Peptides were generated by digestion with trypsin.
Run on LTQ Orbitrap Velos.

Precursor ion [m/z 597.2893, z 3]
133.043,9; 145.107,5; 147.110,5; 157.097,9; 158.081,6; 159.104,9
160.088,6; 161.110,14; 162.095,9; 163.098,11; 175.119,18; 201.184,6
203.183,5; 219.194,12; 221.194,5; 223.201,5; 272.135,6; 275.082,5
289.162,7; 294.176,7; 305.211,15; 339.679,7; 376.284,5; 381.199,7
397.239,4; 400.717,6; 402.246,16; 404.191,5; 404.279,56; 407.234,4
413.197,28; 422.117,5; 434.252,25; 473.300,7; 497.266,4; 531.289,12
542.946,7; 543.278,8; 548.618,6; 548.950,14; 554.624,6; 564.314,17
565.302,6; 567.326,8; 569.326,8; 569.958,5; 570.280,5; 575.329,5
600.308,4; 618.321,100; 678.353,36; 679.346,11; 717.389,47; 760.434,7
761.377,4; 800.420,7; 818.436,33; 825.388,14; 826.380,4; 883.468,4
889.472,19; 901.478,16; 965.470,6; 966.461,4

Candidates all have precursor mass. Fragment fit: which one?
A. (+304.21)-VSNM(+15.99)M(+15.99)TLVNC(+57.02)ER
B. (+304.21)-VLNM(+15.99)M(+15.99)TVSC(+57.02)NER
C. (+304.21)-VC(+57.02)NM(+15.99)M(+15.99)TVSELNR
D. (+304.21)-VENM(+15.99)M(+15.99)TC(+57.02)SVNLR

Result: C, (+304.21)-VC(+57.02)NM(+15.99)M(+15.99)TVSELNR.

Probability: 0.99
Assigned peaks: y1 175.119, y2 289.162, y3 402.246, y4 531.289, y5 618.321, y6 717.389, y7 818.436, y8 965.470, b1 404.279, b2 564.314, b3 678.353, b4 825.388, y2-NH3 272.135, y5-H2O 600.308, y7-H2O 800.420, y7-H2O^2 400.717, y8-CH4SO 901.478, a1 376.284, int C(+57.02)N 275.082, int C(+57.02)NM(+15.99) 422.117, C(cam) immonium 133.043, tag ion 305.211